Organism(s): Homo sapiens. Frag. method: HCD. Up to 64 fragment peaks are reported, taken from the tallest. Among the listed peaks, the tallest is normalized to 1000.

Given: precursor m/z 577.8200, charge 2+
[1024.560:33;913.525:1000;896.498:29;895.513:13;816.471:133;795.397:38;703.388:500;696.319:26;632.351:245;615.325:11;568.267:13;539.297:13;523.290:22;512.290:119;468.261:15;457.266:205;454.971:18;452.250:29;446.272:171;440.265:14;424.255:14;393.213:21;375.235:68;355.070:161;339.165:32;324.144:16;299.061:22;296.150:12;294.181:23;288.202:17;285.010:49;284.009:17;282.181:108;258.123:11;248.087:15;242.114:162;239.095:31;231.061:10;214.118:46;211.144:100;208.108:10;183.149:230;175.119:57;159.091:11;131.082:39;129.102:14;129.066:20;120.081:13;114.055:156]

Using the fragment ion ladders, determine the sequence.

The precursor ion at m/z 577.8200 carries charge 2+, so its neutral mass is 1153.625 Da.

From a start of water plus a proton (19.018), the y ions read from the C-terminal end:
y1 175.119: +156.101 = R
y2 288.202: +113.083 = L/I
y3 375.235: +87.033 = S
y4 446.272: +71.037 = A
y5 632.351: +186.079 = W
y6 703.388: +71.037 = A
y7 816.471: +113.083 = L/I
y8 913.525: +97.054 = P
The gap from the last y ion to the whole peptide (MH+) is 241.11, which corresponds to a stretch of undetermined residues

Here is the b series, read from the N-terminus and starting from a proton (1.007):
b1 114.055: +113.048 = A with the terminal +42.01
b2 242.114: +128.059 = Q
b3 339.165: +97.051 = P
b4 452.250: +113.085 = L/I
b5 523.290: +71.040 = A

For the matched peptide, (ac)-AQPIAWASLR, the calculated mass is 1153.624 Da. The mass differences alone cannot distinguish L from I.

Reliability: secure
Annotation: y1 175.119; y2 288.202; y3 375.235; y4 446.272; y5 632.351; y6 703.388; y7 816.471; y8 913.525; y8^2 457.266; b1 114.055; b2 242.114; b3 339.165; b4 452.250; b5 523.290; y5-17 615.325; y8-18 895.513; y8-17 896.498; y9-17 1024.560; y9-18^2 512.290; a2 214.118; a4 424.255; PI-28 internal 183.149; PI internal 211.144; AW internal 258.123; PIA internal 282.181; PIAW internal 468.261; PIAWA internal 539.297; immonium W 159.091